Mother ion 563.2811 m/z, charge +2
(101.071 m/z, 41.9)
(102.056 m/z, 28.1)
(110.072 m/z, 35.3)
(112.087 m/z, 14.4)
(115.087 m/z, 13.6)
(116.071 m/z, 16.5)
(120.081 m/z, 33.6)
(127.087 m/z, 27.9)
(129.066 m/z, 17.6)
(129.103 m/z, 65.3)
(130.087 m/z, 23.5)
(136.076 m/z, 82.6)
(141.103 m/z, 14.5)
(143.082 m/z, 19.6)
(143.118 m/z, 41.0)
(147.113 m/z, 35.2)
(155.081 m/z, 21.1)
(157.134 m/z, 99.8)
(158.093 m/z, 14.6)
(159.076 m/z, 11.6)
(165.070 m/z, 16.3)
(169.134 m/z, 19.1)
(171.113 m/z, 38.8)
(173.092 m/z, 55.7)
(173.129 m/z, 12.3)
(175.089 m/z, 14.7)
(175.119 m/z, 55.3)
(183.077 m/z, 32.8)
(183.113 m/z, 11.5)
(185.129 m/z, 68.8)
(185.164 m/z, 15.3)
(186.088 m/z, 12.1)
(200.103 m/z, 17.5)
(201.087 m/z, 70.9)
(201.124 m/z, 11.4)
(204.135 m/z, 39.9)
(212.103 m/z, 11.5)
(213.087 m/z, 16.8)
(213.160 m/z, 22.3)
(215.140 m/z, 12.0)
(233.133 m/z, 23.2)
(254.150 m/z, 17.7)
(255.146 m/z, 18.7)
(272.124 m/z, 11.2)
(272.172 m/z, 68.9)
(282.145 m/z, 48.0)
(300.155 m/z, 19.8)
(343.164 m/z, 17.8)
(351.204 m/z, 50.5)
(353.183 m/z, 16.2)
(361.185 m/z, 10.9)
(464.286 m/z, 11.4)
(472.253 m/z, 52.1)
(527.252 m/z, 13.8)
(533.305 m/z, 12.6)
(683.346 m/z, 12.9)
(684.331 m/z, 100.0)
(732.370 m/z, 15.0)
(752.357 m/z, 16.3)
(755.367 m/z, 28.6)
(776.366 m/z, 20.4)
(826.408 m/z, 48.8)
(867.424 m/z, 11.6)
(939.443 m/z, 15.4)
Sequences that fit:
1) EAVAAPDAEPR, 99%
Mods: none
Chemical formula: C47H76N14O18
Calculated monoisotopic mass: 1124.5462 Da
Matched intensity: 36%
Bonds covered: 7 of 10
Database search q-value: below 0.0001
Source protein: LysR substrate-binding domain protein (L490_3085, A0ABR4R8M5)
Residues: 81-91
Organism: Bordetella bronchiseptica
Marked peaks:
- y1, 175.119
- y2, 272.172
- y4, 472.253
- y6, 684.331
- y7, 755.367
- y8, 826.408
- b2, 201.087
- b3, 300.155
- y1-NH3, 158.093
- y2-NH3, 255.146
- b2-H2O, 183.077
- b3-H2O, 282.145
- b4-H2O, 353.183
- a1, 102.056
- a2, 173.092
- imm. R-NH3, 112.087

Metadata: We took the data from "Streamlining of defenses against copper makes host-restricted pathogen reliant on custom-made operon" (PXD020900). Sampled organism(s): Bordetella bronchiseptica. Recorded for this sample: material: cells; medium: Stainer-Scholte medium. Proteins were subjected to digestion with trypsin. Instrument of acquisition: Q Exactive.